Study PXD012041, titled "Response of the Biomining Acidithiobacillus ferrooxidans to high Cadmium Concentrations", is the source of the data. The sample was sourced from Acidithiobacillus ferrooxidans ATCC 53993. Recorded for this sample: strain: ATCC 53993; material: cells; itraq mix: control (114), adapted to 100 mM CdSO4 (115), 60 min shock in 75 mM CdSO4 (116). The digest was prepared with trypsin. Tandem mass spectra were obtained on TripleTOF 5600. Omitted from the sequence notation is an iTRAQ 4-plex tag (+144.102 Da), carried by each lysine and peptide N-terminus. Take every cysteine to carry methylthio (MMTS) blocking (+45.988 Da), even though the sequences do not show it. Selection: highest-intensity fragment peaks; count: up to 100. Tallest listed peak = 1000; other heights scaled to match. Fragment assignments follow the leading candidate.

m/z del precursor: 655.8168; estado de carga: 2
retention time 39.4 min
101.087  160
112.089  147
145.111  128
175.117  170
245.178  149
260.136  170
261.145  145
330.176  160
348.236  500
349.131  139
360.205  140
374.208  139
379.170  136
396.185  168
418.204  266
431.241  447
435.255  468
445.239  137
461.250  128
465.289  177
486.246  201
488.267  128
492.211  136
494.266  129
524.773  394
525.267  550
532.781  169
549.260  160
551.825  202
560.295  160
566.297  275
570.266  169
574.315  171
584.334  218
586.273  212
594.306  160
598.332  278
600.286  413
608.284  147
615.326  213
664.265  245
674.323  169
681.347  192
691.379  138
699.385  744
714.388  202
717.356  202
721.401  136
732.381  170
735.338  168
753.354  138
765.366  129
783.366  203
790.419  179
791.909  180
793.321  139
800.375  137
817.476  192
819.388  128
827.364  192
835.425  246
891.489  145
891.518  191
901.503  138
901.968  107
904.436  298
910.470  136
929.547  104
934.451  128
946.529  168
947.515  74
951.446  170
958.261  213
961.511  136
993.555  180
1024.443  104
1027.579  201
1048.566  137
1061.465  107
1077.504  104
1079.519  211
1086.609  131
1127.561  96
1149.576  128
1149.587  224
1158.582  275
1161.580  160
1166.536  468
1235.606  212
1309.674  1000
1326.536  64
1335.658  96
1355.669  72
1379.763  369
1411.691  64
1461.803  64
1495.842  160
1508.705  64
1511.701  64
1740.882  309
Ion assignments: 431.241 b4, 418.204 y4, 1079.519 b10, 717.356 y7, 175.117 y1, 951.446 y9, 594.306 b5, 112.089 imm(R-NH3), 360.205 b3, 145.111 cleaved tag
Potential peptides:
1. SGAAYLGEDAGR [highly likely, 90%]
Monoisotopic mass: 1309.6384 Da | Matched intensity: 10% | Backbone bonds with an ion: 6 of 11 | Organism: Acidithiobacillus ferrooxidans | Precursor neutral mass: 1309.619 Da